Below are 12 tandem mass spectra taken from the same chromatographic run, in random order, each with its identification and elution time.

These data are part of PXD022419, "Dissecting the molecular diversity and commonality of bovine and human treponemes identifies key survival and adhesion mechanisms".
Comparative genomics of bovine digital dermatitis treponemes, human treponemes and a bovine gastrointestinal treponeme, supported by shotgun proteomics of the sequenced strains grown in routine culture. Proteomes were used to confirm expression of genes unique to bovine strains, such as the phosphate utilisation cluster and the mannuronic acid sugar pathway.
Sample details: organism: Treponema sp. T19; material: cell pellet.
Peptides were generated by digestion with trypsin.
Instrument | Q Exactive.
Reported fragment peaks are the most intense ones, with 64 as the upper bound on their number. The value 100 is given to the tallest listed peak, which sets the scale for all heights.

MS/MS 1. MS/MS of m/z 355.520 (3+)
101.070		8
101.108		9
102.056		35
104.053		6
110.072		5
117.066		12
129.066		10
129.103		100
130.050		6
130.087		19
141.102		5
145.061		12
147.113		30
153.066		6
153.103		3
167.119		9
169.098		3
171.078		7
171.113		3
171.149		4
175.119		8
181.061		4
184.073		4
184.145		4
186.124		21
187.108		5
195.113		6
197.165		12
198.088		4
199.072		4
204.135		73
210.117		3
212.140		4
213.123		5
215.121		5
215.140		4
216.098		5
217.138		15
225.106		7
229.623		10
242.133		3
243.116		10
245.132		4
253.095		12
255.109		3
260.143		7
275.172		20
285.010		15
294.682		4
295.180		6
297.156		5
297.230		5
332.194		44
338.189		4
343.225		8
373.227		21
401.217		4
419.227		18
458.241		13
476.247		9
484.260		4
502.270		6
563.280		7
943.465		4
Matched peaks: 147.113 y1, 204.135 y2, 275.172 y3, 332.194 y4, 419.227 y5, 210.117 y5 2+, 476.247 y6, 563.280 y7, 260.143 b2, 373.227 b3, 502.270 b4, 129.103 y1-H2O, 130.087 y1-NH3, 186.124 y2-H2O, 187.108 y2-NH3, 401.217 y5-H2O, 458.241 y6-H2O, 229.623 y6-H2O 2+, 242.133 b2-H2O, 243.116 b2-NH3, 484.260 b4-H2O, 101.108 a1, 101.070 int. GA-CO, 117.066 int. SG-CO, 129.066 int. GA, 145.061 int. SG, 198.088 int. SGA-H2O, 216.098 int. SGA, 217.138 int. MI-CO, 245.132 int. MI, 102.056 E immonium, 104.053 M immonium
Match: KMIESGSGAGK [0.99]
RT (min): 15.0

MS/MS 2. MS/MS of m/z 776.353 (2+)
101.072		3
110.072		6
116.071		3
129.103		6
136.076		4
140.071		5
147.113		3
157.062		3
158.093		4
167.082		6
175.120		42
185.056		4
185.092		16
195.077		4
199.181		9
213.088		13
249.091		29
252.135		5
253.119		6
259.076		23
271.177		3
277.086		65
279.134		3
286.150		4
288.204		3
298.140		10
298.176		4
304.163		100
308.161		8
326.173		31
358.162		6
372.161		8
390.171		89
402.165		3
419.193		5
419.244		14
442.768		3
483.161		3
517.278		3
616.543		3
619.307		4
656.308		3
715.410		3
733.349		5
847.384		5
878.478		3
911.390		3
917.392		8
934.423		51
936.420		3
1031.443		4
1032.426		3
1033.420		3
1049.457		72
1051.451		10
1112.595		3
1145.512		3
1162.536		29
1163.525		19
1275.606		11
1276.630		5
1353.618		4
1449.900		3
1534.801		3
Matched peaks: 175.120 y1, 304.163 y2, 419.193 y3, 619.307 y5, 733.349 y6, 847.384 y7, 934.423 y8, 1049.457 y9, 1162.536 y10, 277.086 b2, 390.171 b3, 158.093 y1-NH3, 286.150 y2-H2O, 402.165 y3-NH3, 917.392 y8-NH3, 1031.443 y9-H2O, 1032.426 y9-NH3, 1145.512 y10-NH3, 213.088 b2-CH4SO, 259.076 b2-H2O, 326.173 b3-CH4SO, 372.161 b3-H2O, 249.091 a2, 358.162 int. IDE
Match: M(+15.99)ELIDSNNSIDER [0.99]
RT (min): 37.4

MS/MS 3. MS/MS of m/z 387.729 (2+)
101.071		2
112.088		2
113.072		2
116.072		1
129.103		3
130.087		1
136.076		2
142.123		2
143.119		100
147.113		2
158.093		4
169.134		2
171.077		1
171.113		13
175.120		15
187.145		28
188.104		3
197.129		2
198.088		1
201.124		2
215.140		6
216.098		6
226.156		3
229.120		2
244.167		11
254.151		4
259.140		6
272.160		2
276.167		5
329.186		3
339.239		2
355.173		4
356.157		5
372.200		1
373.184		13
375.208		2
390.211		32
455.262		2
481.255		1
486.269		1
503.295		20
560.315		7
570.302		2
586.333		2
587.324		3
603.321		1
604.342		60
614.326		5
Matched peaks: 175.120 y1, 276.167 y2, 390.211 y3, 503.295 y4, 604.342 y5, 171.113 b2, 272.160 b3, 158.093 y1-NH3, 259.140 y2-NH3, 372.200 y3-H2O, 373.184 y3-NH3, 486.269 y4-NH3, 586.333 y5-H2O, 254.151 b3-H2O, 143.119 a2, 244.167 a3, 187.145 int. IT-CO, 188.104 int. NT-CO, 197.129 int. IT-H2O, 198.088 int. NT-H2O, 215.140 int. IT, 216.098 int. NT, 329.186 int. TIN, 112.088 R-NH3 immonium
Match: GITINTR [0.95]
RT (min): 26.8

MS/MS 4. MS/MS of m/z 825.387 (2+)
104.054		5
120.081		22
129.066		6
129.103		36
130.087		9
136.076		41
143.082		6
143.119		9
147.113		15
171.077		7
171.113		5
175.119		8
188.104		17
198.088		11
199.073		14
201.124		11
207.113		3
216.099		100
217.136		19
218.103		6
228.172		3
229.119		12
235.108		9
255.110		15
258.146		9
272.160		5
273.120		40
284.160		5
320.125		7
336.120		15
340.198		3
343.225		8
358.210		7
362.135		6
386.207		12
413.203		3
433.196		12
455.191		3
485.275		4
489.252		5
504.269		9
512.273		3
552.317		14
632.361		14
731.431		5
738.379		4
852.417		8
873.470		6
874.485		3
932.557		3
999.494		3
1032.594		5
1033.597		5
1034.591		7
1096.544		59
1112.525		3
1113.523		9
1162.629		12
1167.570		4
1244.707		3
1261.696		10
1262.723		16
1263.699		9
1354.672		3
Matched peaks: 175.119 y1, 552.317 y4, 738.379 y6, 852.417 y7, 999.494 y8, 1096.544 y9, 1167.570 y10, 336.120 b3, 320.125 int. GDF, 120.081 F immonium, 136.076 Y immonium
Match: YGDFAPFNADTYLR [0.99]
RT (min): 81.7

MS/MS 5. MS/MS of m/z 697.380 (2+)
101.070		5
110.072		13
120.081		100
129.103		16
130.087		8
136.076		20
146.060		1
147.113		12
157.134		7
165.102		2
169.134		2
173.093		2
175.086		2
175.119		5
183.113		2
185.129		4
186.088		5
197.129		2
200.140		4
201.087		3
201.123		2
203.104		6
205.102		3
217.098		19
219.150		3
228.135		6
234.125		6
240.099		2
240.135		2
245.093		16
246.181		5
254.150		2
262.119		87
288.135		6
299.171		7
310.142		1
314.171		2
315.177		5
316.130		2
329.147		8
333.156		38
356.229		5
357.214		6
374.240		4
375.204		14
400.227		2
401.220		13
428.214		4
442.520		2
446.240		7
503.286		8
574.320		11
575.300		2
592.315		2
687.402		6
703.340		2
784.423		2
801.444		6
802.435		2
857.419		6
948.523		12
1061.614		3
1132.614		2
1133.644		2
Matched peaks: 147.113 y1, 246.181 y2, 374.240 y3, 503.286 y4, 574.320 y5, 687.402 y6, 801.444 y7, 948.523 y8, 1061.614 y9, 262.119 b2, 333.156 b3, 446.240 b4, 129.103 y1-H2O, 130.087 y1-NH3, 356.229 y3-H2O, 357.214 y3-NH3, 784.423 y7-NH3, 245.093 b2-NH3, 316.130 b3-NH3, 575.300 b5-H2O, 802.435 b7-H2O, 234.125 a2, 157.134 int. AI-CO, 173.093 int. AE-CO, 185.129 int. AI, 186.088 int. NA, 200.140 int. NL-CO, 201.087 int. AE, 228.135 int. NL, 299.171 int. NAI, 314.171 int. LAE, 329.147 int. AEQ, 375.204 int. IFN, 428.214 int. NLAE, 101.070 Q immonium, 120.081 F immonium
Match: FNAIFNLAEQVK [0.99]
RT (min): 85.4

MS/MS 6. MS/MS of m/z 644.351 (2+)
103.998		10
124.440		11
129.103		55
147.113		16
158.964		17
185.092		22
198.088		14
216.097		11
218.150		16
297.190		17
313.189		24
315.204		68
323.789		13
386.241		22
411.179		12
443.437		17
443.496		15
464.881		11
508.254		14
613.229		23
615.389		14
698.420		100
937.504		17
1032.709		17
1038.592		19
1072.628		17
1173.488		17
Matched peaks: 147.113 y1, 218.150 y2, 315.204 y3, 386.241 y4, 698.420 y7, 216.097 b2, 129.103 y1-H2O, 198.088 b2-H2O, 185.092 int. PS, 313.189 int. PSK
Match: QSATTTPSKAPAK [0.99]
RT (min): 14.0

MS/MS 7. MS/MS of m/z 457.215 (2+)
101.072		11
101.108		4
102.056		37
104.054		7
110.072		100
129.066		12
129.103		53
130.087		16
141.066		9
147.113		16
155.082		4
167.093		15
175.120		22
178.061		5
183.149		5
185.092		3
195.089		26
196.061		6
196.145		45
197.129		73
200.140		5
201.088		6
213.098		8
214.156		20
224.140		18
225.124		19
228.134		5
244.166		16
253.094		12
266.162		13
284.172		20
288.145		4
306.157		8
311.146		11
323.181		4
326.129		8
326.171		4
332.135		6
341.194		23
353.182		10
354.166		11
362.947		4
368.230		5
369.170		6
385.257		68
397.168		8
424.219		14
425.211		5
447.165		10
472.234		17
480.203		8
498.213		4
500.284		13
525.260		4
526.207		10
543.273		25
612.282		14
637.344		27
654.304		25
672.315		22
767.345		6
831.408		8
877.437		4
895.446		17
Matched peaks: 175.120 y1, 385.257 y3, 500.284 y4, 637.344 y5, 368.230 y3-NH3, 767.345 y6-NH3, 102.056 a1, 425.211 prec-CH4SO 2+, 326.171 int. DPL, 104.054 M immonium, 110.072 H immonium
Match: EM(+15.99)HDPLR [0.95]
RT (min): 17.9

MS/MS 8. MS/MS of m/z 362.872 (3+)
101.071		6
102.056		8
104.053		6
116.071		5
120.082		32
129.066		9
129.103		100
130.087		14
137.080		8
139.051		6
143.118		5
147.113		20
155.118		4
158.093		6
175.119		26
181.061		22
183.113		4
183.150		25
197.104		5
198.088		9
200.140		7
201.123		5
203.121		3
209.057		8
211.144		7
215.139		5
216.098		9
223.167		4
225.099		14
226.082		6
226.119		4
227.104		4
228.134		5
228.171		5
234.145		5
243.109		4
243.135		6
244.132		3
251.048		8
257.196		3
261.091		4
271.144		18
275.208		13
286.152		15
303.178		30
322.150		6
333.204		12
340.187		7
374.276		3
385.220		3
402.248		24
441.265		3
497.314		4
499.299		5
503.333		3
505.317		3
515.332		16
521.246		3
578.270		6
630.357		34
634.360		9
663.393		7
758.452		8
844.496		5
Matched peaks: 147.113 y1, 275.208 y2, 374.276 y3, 505.317 y4, 634.360 y5, 844.496 y7, 243.109 b2, 129.103 y1-H2O, 130.087 y1-NH3, 257.196 y2-H2O, 225.099 b2-H2O, 226.082 b2-NH3, 322.150 b3-H2O, 101.071 a1, 102.056 E immonium, 104.053 M immonium
Match: QNPLEMVKK [0.99]
RT (min): 31.9

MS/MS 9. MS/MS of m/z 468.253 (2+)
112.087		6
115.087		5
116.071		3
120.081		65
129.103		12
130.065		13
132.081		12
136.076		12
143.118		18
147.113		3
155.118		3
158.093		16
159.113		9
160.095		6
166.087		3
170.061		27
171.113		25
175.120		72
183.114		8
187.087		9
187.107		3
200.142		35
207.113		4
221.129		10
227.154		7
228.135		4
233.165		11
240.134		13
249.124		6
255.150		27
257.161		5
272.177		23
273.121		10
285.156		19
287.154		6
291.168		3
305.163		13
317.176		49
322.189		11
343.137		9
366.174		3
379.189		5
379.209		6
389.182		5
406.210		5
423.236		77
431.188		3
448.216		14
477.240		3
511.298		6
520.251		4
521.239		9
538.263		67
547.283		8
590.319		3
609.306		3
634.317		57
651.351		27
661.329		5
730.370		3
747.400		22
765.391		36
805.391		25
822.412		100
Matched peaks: 175.120 y1, 322.189 y2, 423.236 y3, 538.263 y4, 651.351 y5, 765.391 y6, 822.412 y7, 171.113 b2, 285.156 b3, 158.093 y1-NH3, 305.163 y2-NH3, 406.210 y3-NH3, 520.251 y4-H2O, 521.239 y4-NH3, 634.317 y5-NH3, 317.176 y5-H2O 2+, 805.391 y7-NH3, 143.118 a2, 257.161 a3, 200.142 int. NI-CO, 221.129 int. TF-CO, 228.135 int. NI, 249.124 int. TF, 112.087 R-NH3 immonium, 120.081 F immonium
Match: LGNIDTFR [0.99]
RT (min): 39.6

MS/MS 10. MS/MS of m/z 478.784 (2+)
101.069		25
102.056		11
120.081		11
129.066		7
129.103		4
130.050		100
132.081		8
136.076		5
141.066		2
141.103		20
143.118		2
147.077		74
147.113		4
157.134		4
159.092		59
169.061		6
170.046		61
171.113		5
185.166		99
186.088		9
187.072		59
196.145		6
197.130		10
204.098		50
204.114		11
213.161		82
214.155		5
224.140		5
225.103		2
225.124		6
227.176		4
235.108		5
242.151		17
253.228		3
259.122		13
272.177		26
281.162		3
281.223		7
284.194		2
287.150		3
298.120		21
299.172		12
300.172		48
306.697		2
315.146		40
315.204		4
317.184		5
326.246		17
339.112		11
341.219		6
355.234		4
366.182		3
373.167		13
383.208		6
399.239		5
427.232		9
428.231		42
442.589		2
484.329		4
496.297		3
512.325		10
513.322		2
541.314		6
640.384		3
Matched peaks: 147.077 y1, 204.098 y2, 317.184 y3, 213.161 b2, 326.246 b3, 512.325 b4, 640.384 b5, 129.066 y1-H2O, 130.050 y1-NH3, 186.088 y2-H2O, 187.072 y2-NH3, 299.172 y3-H2O, 427.232 y4-H2O, 185.166 a2, 484.329 a4, 143.118 int. LG-CO, 171.113 int. LG, 214.155 int. QL-CO, 242.151 int. QL, 272.177 int. LW-CO, 287.150 int. WQ-CO, 300.172 int. LW, 315.146 int. WQ, 399.239 int. VLW, 428.231 int. LWQ, 541.314 int. LWQL, 159.092 W immonium
Match: LVLWQLGQ [0.99]
RT (min): 74.5

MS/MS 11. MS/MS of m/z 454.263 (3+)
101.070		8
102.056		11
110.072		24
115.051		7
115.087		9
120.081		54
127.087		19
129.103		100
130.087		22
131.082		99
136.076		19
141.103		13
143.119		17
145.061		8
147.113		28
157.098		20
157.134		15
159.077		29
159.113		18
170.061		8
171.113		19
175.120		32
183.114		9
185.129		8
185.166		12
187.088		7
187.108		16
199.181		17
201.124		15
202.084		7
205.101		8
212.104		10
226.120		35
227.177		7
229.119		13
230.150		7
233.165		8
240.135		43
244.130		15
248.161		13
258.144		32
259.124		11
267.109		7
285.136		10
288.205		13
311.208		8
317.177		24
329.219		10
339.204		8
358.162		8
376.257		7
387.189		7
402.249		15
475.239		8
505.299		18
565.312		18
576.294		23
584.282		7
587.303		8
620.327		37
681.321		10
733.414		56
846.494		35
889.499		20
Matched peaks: 147.113 y1, 248.161 y2, 376.257 y3, 505.299 y4, 620.327 y5, 733.414 y6, 846.494 y7, 159.077 b2, 129.103 y1-H2O, 130.087 y1-NH3, 230.150 y2-H2O, 131.082 a2, 226.120 int. GSV-H2O, 240.135 int. IGS-H2O, 244.130 int. GSV, 258.144 int. IGS, 358.162 int. LDE, 102.056 E immonium
Match: SAIGSVILDEKTK [0.99]
RT (min): 39.2

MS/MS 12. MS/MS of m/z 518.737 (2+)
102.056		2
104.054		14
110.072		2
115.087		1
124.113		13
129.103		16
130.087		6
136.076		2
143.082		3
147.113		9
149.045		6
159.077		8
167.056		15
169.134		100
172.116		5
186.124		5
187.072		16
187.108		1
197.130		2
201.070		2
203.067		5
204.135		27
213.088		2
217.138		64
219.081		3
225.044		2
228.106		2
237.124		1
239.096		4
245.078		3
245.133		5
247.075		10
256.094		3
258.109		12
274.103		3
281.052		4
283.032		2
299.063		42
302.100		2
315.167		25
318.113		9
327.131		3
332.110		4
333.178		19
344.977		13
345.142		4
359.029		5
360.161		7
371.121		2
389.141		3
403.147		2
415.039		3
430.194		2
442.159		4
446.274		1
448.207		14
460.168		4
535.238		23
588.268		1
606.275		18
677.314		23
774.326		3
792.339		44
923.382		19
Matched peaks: 147.113 y1, 204.135 y2, 333.178 y3, 448.207 y4, 535.238 y5, 606.275 y6, 677.314 y7, 792.339 y8, 923.382 y9, 245.133 b2, 360.161 b3, 129.103 y1-H2O, 130.087 y1-NH3, 186.124 y2-H2O, 187.108 y2-NH3, 315.167 y3-H2O, 430.194 y4-H2O, 588.268 y6-H2O, 774.326 y8-H2O, 217.138 a2, 115.087 int. AA-CO, 143.082 int. AA, 159.077 int. AS, 187.072 int. DA, 203.067 int. SD, 219.081 int. MD-CO, 245.078 int. DE, 247.075 int. MD, 256.094 int. ASD-H2O, 258.109 int. DAA, 274.103 int. ASD, 302.100 int. DEG, 318.113 int. MDA, 332.110 int. SDE, 345.142 int. DAAS, 403.147 int. ASDE, 102.056 E immonium, 104.054 M immonium
Match: IMDAASDEGK [0.99]
RT (min): 22.0